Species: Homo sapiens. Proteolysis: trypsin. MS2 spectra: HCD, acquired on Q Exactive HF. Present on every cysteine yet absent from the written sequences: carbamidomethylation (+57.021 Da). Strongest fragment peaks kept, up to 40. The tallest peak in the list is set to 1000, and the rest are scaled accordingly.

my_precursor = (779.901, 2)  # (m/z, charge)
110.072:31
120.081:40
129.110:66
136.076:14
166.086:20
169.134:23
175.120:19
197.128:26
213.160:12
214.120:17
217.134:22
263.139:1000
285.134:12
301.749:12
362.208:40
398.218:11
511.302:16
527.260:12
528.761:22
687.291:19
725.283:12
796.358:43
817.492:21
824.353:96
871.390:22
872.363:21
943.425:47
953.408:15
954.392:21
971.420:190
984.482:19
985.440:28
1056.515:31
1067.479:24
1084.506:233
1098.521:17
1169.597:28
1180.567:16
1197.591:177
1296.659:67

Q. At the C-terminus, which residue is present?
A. It is phenylalanine (F).

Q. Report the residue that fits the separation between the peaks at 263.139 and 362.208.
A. Difference 99.069, in line with valine (V) (residue mass 99.068).

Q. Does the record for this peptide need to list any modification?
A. Negative.

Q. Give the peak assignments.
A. 166.086: y1 | 263.139: y2 | 362.208: y3 | 214.120: b2 | 687.291: b6 | 824.353: b7 | 971.420: b8 | 1084.506: b9 | 1197.591: b10 | 1296.659: b11 | 953.408: b8-H2O | 954.392: b8-NH3 | 1067.479: b9-NH3 | 1180.567: b10-NH3 | 796.358: a7 | 943.425: a8 | 1056.515: a9 | 1169.597: a10 | 169.134: VP-CO internal | 197.128: VP internal | 213.160: IV internal | 285.134: HF internal | 398.218: HFL internal | 511.302: HFLI internal | 527.260: EHFL internal | 110.072: H immonium | 120.081: F immonium

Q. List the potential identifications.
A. VNSEQEHFLIVPF
Certainty: near certain